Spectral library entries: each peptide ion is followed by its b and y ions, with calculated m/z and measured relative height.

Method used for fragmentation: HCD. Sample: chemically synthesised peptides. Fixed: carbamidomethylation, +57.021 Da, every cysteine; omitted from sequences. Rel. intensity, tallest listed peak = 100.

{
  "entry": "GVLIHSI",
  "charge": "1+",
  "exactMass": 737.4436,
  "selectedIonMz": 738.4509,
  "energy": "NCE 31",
  "x": [157.097, 219.134, 270.181, 356.193, 383.265, 469.277, 520.324, 582.361, 607.356],
  "intensity": [7, 5, 72, 100, 11, 13, 42, 6, 25],
  "label": ["b2", "y2", "b3", "y3", "b4", "y4", "b5", "y5", "b6"]
}

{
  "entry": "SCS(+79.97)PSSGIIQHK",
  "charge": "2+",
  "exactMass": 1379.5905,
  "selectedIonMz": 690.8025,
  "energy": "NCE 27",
  "x": [147.113, 248.070, 284.172, 412.230, 415.068, 483.772, 525.314, 567.271, 638.398, 647.286, 695.420, 782.452, 869.484, 966.537, 1133.535, 1234.492],
  "intensity": [19, 51, 24, 17, 25, 43, 26, 16, 6, 8, 24, 26, 13, 100, 16, 8],
  "label": ["y1", "b2", "y2", "y3", "b3", "y9++", "y4", "y10++", "y5", "y11++", "y6", "y7", "y8", "y9", "y10", "b11"]
}

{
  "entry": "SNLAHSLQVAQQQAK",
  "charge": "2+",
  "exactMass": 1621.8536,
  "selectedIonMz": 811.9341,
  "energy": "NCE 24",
  "x": [202.082, 218.150, 315.166, 523.262, 602.326, 610.294, 619.336, 654.855, 673.363, 711.397, 723.378, 738.881, 851.437, 900.490, 950.505, 1013.574, 1021.543, 1100.606, 1149.601, 1237.665],
  "intensity": [20, 20, 40, 60, 20, 20, 100, 40, 60, 20, 20, 20, 40, 40, 60, 40, 20, 100, 20, 80],
  "label": ["b2", "y2", "b3", "b5", "y5", "b6", "y11++", "y12++", "y6", "y13++", "b7", "b14++", "b8", "y8", "b9", "y9", "b10", "y10", "b11", "y11"]
}

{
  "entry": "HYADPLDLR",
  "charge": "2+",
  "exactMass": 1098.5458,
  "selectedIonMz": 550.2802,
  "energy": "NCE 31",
  "x": [175.119, 288.203, 301.130, 372.167, 403.230, 487.194, 613.367, 728.394, 799.431, 812.357, 962.494],
  "intensity": [22, 100, 64, 6, 3, 36, 90, 12, 55, 32, 44],
  "label": ["y1", "y2", "b2", "b3", "y3", "b4", "y5", "y6", "y7", "b7", "y8"]
}

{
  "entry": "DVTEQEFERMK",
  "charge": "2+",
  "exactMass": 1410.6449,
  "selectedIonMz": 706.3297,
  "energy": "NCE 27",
  "x": [215.103, 316.150, 434.254, 484.237, 548.758, 563.297, 599.282, 648.816, 710.365, 839.408, 967.467, 1096.509, 1134.506, 1197.557],
  "intensity": [36, 21, 21, 14, 14, 14, 100, 21, 36, 36, 43, 29, 7, 29],
  "label": ["b2", "b3", "y3", "y7++", "y8++", "y4", "y9++", "y10++", "y5", "y6", "y7", "y8", "b9", "y9"]
}

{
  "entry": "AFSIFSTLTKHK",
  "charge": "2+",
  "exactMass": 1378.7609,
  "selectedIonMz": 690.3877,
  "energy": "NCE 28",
  "x": [147.113, 219.113, 284.172, 306.145, 412.267, 419.229, 481.277, 513.314, 537.819, 566.297, 581.335, 617.335, 653.329, 654.869, 727.446, 814.478, 867.461, 961.547, 968.509, 1074.631, 1161.663, 1233.663],
  "intensity": [15, 31, 25, 47, 8, 9, 11, 17, 17, 4, 59, 5, 3, 17, 18, 57, 3, 100, 4, 17, 34, 1],
  "label": ["y1", "b2", "y2", "b3", "y3", "b4", "y8++", "y4", "y9++", "b5", "y10++", "b11++", "b6", "y11++", "y6", "y7", "b8", "y8", "b9", "y9", "y10", "b11"]
}

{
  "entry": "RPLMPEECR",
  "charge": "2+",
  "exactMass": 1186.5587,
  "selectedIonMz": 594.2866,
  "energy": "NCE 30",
  "x": [175.119, 254.161, 335.150, 367.245, 464.192, 498.286, 516.236, 690.288, 724.381, 821.328, 853.424, 934.412, 1013.454, 1031.465],
  "intensity": [30, 6, 100, 4, 18, 29, 10, 23, 32, 13, 78, 10, 15, 90],
  "label": ["y1", "b2", "y2", "b3", "y3", "b4", "y8++", "y5", "b6", "y6", "b7", "y7", "b8", "y8"]
}